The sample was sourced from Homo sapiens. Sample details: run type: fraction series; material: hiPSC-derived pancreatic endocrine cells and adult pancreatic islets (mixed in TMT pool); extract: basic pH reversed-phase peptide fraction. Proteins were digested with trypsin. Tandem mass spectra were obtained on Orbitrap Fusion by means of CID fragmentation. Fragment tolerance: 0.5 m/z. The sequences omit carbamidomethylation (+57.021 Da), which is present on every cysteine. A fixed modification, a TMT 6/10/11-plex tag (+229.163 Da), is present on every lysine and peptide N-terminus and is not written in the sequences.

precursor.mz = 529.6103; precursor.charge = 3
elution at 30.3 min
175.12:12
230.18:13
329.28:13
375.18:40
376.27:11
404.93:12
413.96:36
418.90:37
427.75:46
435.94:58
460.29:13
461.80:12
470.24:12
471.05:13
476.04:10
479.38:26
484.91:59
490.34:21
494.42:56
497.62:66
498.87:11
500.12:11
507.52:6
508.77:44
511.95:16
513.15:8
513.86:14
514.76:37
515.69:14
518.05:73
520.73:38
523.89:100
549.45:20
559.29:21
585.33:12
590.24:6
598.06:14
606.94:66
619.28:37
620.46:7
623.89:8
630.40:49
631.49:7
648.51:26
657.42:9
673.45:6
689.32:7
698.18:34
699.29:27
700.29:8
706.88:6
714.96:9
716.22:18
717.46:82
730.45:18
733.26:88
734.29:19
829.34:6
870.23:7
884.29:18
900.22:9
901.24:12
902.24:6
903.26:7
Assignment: VMVASHNEDTVR 0.99
Chemical formula: C63[13C]4H112N19[15N]O22S
Calculated mass: 1585.8085 Da
Explained intensity: 58%
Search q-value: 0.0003
From protein: Proline dehydrogenase 1, mitochondrial (PRODH, O43272)
Location: 493-504
Organism: Homo sapiens
Residues the ladder does not order: none
Interpreted peaks:
175.12 → y(1)
375.18 → y(3)
490.34 → y(4)
619.28 → y(5)
733.26 → y(6)
435.94 → y(7)(2+)
479.38 → y(8)(2+)
514.76 → y(9)(2+)
329.28 → b(1)
460.29 → b(2)
559.29 → b(3)
630.40 → b(4)
717.46 → b(5)
427.75 → b(6)(2+)
484.91 → b(7)(2+)
549.45 → b(8)(2+)
606.94 → b(9)(2+)
657.42 → b(10)(2+)
706.88 → b(11)(2+)
470.24 → y(8)-18(2+)
418.90 → b(6)-18(2+)
648.51 → b(10)-18(2+)
689.32 → a(5)
523.89 → parent-18(3+)
376.27 → y(3) iso1
620.46 → y(5) iso1
631.49 → b(4) iso1
734.29 → y(6) iso1